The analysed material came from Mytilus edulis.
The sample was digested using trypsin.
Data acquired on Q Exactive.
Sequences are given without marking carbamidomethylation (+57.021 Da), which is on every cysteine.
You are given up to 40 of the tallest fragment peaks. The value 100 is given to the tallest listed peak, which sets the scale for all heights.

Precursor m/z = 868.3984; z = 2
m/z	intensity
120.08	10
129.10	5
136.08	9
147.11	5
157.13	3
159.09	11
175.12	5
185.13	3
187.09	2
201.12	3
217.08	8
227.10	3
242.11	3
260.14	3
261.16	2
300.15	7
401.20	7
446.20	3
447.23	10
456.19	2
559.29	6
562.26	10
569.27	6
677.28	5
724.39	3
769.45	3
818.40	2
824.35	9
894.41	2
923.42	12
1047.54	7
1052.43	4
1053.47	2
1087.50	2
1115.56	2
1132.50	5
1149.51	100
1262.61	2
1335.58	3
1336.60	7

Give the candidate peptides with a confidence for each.
IADTWPEVFDDSNAR (high, 99%)

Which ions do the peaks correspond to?
Imm-F (120.08); a2 (157.13); Imm-W (159.09); y1 (175.12); b2 (185.13); int. DT (217.08); int. PE (227.10); b3 (300.15); b4 (401.20); y4 (447.23); y5 (562.26); b5-H2O (569.27); y6 (677.28); y7 (824.35); y8 (923.42); y10-NH3 (1132.50); y10 (1149.51); y11 (1335.58)

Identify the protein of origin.
L-threonine 3-dehydrogenase, mitochondrial (MEDL_24897, A0A8S3S1N7), residues 395 to 409 (not unique: other genes encoding it, 1).

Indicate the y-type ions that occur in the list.
y1, y4, y5, y6, y7, y8, y10 and y11.